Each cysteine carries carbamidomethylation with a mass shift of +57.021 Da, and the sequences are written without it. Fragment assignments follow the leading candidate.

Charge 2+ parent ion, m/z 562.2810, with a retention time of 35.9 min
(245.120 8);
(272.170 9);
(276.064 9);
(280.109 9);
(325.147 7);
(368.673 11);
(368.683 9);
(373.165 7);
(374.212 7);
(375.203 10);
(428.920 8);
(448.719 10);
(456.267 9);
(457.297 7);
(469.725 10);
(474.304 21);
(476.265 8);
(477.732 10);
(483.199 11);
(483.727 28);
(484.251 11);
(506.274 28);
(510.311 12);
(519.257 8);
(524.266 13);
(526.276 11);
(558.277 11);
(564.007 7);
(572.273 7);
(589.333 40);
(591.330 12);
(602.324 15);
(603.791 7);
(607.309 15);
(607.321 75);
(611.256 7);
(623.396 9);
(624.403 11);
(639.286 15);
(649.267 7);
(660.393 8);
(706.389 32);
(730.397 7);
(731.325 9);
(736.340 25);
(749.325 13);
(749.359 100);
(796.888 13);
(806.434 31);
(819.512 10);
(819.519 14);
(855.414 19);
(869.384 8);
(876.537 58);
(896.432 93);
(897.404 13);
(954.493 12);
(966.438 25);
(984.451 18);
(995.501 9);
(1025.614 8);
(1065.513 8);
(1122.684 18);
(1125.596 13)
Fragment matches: 375.203 [b4], 448.719 [y7(2+)], 474.304 [y4], 589.333 [y5], 749.359 [y6], 896.432 [y7], 995.501 [y8]
Interpretation: AGVFCDLVSR
Est. probability: 99%
Modified residues: only the fixed ones | Calculated mass: 1122.5492 Da | Precursor error: -1.5 ppm | Explained intensity: 26% | Bonds covered: 5 of 9 | Protein: TonB-dependent outer membrane receptor (CCNA_01695, A0A0H3C771) | Residues: 777-786 | Species: Caulobacter vibrioides | Observed mass: 1122.547 Da

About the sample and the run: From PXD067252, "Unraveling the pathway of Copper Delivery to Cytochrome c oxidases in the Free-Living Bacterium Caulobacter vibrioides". Source organism: Caulobacter vibrioides NA1000. The study examines how Caulobacter vibrioides delivers copper to its aa3-type and cbb3-type cytochrome c oxidases, including the roles of the FixI ATPase, the PccA chaperone, CtaG and the outer membrane receptor TccA. Label-free proteomics compared whole-cell proteomes of wild type and Cu-trafficking or oxidase mutants, and of cells grown aerobically or microaerobically in PYE medium. Experimental condition: strain: NA1000; material: whole cells. The proteins had been digested by trypsin. Acquisition instrument: timsTOF Pro.